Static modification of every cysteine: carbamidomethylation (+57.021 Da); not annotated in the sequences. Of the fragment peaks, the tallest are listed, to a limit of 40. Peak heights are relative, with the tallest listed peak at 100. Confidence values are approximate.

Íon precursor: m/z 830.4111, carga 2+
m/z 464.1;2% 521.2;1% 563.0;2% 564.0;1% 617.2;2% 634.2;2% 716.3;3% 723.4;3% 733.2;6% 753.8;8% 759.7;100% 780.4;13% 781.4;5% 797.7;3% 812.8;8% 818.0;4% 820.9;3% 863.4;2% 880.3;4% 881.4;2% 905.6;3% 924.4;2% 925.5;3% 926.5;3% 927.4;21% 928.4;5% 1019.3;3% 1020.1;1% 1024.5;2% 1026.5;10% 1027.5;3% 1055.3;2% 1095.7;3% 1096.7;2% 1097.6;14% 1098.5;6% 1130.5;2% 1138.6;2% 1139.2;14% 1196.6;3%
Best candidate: YDGQVAVFGSDLQEK[+4.0251] [very high]
Elemental formula: C73H106[2H]4N18O26 | Precursor error: -0.8 ppm | Share of listed intensity explained: 39% | Bonds covered: 8 of 14 | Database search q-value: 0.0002 | Neutral mass: 1658.808 Da
Marked peaks:
* 464.1 = b4
* 521.2 = y4
* 617.2 = b6-NH3
* 634.2 = b6
* 716.3 = b7-NH3
* 723.4 = y6
* 733.2 = b7
* 780.4 = y7
* 781.4 = y7 isotope
* 863.4 = b8-NH3
* 880.3 = b8
* 881.4 = b8 isotope
* 927.4 = y8
* 928.4 = y8 isotope
* 1024.5 = b10
* 1026.5 = y9
* 1027.5 = y9 isotope
* 1097.6 = y10
* 1098.5 = y10 isotope
* 1196.6 = y11

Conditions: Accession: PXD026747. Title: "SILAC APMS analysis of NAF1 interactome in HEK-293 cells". Biological source: Homo sapiens. Recorded for this sample: strain: Flp-In T-REx 293; material: cells; time: 3 h induction. The peptides result from digestion with trypsin. Instrument for these spectra: LTQ Orbitrap Elite. Fragment m/z values are accurate only to about 0.5.